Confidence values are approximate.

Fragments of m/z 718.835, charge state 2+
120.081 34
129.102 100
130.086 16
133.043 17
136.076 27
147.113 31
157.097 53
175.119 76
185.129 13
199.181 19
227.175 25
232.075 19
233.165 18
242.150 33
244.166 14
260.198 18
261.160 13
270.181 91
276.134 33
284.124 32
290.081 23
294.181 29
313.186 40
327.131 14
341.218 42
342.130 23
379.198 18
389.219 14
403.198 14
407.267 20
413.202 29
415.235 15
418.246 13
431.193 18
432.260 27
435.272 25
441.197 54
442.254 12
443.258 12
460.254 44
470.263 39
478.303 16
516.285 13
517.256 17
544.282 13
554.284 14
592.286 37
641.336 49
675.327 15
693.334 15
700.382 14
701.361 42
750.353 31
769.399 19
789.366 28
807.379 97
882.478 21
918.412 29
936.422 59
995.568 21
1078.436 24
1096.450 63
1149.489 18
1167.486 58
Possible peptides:
  [Carbamyl]-LLAC[Carbamidomethyl]EGGTGTC[Carbamidomethyl]VR (0.99)
Modifications: carbamylation on the N-terminus, carbamidomethylation on C4 and carbamidomethylation on C11 | Formula: C56H97N19O21S2 | Share of listed intensity explained: 47% | From protein: Adipose-secreted signaling protein (ADISSP, Q9GZN8) | Position in protein: 121-133 | Protein's organism: Homo sapiens | Precursor neutral mass: 1435.655 Da
Fragment ions:
175.12,y1+
592.29,y5+
693.33,y6+
750.35,y7+
807.38,y8+
936.42,y9+
1096.45,y10+
1167.49,y11+
157.10,b1+
270.18,b2+
341.22,b3+
517.26,y4-H2O+
675.33,y6-H2O+
789.37,y8-H2O+
918.41,y9-H2O+
1078.44,y10-H2O+
129.10,a1+
185.13,internal-LA
232.08,internal-AC[Carbamidomethyl]
290.08,internal-C[Carbamidomethyl]E
133.04,Imm-C(cam)

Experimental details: Sample source (organism): Homo sapiens. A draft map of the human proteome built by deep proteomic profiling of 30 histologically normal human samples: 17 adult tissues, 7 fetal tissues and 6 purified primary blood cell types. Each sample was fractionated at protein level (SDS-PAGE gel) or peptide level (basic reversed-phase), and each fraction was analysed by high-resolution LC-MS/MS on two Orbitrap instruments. Sample details: clinical group: histologically normal; time: adult; material: monocytes; extract: basic reversed-phase peptide fractionation; method: basic reversed-phase fractionation, LTQ Orbitrap Elite; fraction: 04. Fragmentation used: HCD.